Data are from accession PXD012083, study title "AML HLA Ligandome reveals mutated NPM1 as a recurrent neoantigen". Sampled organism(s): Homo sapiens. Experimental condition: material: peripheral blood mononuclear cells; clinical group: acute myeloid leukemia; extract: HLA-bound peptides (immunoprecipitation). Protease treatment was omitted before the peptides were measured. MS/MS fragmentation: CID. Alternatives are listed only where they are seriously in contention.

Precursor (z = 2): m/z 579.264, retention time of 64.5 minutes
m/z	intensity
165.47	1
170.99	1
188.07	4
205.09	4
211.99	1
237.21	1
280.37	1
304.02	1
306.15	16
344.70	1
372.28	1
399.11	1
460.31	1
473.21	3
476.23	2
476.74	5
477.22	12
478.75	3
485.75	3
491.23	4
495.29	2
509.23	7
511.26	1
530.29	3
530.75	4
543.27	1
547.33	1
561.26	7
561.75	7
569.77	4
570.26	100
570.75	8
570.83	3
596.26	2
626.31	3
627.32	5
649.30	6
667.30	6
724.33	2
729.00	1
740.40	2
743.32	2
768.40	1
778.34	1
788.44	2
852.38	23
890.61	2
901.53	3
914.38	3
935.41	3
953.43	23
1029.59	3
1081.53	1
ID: HEIESAGQTW
Conf.: high, 99%
Modified residues: none | Elemental formula: C50H72N14O18 | Calculated mass: 1156.5149 Da | Protein: Periphilin-1 (PPHLN1, Q8NEY8) | Residues: 339-348 | Neutral mass: 1156.513 Da | Order not fixed by the main ion series: H1-I3
Matched peaks: parent-H2O(2+) 570.26, b8 852.38, b9 953.43, y2 306.15, b9(2+) 477.22, parent-NH3(2+) 570.75, b4 509.23, y6 649.30, b6 667.30, y4 491.23, b9-H2O 935.41, b5 596.26, b7 724.33, y7 778.34